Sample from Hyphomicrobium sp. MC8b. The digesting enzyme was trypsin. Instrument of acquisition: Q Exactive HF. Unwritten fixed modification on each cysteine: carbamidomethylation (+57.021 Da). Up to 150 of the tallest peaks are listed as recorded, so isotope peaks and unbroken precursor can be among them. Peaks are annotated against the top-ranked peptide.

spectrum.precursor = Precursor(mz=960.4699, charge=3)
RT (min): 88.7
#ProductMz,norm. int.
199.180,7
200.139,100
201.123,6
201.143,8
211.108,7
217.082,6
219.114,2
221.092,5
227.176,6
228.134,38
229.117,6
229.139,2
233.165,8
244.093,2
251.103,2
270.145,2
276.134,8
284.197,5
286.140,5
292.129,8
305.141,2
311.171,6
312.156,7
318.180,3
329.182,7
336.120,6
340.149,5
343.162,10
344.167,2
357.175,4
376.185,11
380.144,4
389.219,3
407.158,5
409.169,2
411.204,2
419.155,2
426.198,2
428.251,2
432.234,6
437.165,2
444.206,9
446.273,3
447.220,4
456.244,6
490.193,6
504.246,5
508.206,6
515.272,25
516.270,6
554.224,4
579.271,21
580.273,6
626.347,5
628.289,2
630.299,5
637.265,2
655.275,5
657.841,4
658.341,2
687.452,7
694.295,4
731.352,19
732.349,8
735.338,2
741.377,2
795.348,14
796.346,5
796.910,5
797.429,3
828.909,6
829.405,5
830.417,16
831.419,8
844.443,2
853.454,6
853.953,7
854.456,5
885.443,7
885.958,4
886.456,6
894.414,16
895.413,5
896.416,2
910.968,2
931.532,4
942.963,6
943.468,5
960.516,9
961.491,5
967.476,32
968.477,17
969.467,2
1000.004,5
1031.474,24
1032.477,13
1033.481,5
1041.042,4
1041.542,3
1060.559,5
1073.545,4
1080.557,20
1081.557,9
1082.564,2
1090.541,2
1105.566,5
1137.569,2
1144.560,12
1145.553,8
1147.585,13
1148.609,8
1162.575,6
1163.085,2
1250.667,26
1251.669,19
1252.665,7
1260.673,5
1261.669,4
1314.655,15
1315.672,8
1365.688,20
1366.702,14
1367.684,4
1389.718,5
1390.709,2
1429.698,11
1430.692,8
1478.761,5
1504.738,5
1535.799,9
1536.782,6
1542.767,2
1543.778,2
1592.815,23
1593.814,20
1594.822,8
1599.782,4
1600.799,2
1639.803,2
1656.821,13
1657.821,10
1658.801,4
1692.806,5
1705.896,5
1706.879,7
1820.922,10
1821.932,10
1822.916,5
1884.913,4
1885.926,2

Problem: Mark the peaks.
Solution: 200.139 (a2) | 201.143 (a2 M+1) | 211.108 (b2-NH3) | 228.134 (b2) | 229.139 (b2 M+1) | 276.134 (internal GAF) | 284.197 (internal GLL) | 286.140 (internal DLG) | 292.129 (internal YGA) | 311.171 (b3-H2O) | 312.156 (b3-NH3) | 329.182 (b3) | 336.120 (internal DYG) | 343.162 (internal DLGG) | 344.167 (internal DLGG M+1) | 376.185 (internal FID) | 380.144 (internal TDY) | 389.219 (internal GAFI) | 407.158 (internal DYGA) | 426.198 (b4-H2O) | 432.234 (y3) | 437.165 (internal TDYG) | 444.206 (b4) | 515.272 (y4-CH4SO) | 579.271 (y4) | 580.273 (y4 M+1) | 630.299 (y5-CH4SO) | 657.841 (y11²⁺) | 658.341 (y11²⁺ M+1) | 694.295 (y5) | 731.352 (y6-CH4SO) | 732.349 (y6-CH4SO M+1) | 735.338 (b7) | 795.348 (y6) | 796.346 (y6 M+1) | 796.910 (y15-CH4SO²⁺) | 828.909 (y15²⁺) | 829.405 (y15²⁺ M+1) | 830.417 (y7-CH4SO) | 831.419 (y7-CH4SO M+1) | 853.454 (y16-CH4SO²⁺) | 853.953 (y16-CH4SO²⁺ M+1) | 854.456 (y16-CH4SO²⁺ M+2) | 885.443 (y16²⁺) | 894.414 (y7) | 895.413 (y7 M+1) | 896.416 (y7 M+2) | 910.968 (y17-CH4SO²⁺) | 942.963 (y17²⁺) | 943.468 (y17²⁺ M+1) | 967.476 (y8-CH4SO) | 968.477 (y8-CH4SO M+1) | 1031.474 (y8) | 1032.477 (y8 M+1) | 1033.481 (y8 M+2) | 1080.557 (y9-CH4SO) | 1081.557 (y9-CH4SO M+1) | 1082.564 (y9-CH4SO M+2) | 1144.560 (y9) | 1145.553 (y9 M+1) | 1250.667 (y11-CH4SO) | 1251.669 (y11-CH4SO M+1) | 1252.665 (y11-CH4SO M+2) | 1314.655 (y11) | 1365.688 (y12-CH4SO) | 1366.702 (y12-CH4SO M+1) | 1429.698 (y12) | 1430.692 (y12 M+1) | 1535.799 (y14-CH4SO) | 1542.767 (y13) | 1543.778 (y13 M+1) | 1592.815 (y15-CH4SO) | 1593.814 (y15-CH4SO M+1) | 1594.822 (y15-CH4SO M+2) | 1599.782 (y14) | 1639.803 (y15-NH3) | 1656.821 (y15) | 1657.821 (y15 M+1) | 1705.896 (y16-CH4SO) | 1820.922 (y17-CH4SO) | 1821.932 (y17-CH4SO M+1) | 1884.913 (y17) | 1885.926 (y17 M+1)

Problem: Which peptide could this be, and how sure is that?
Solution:
1. NITDYGAFIDLGGIDGLLHVTDM[Oxidation]AWR, firm, 99%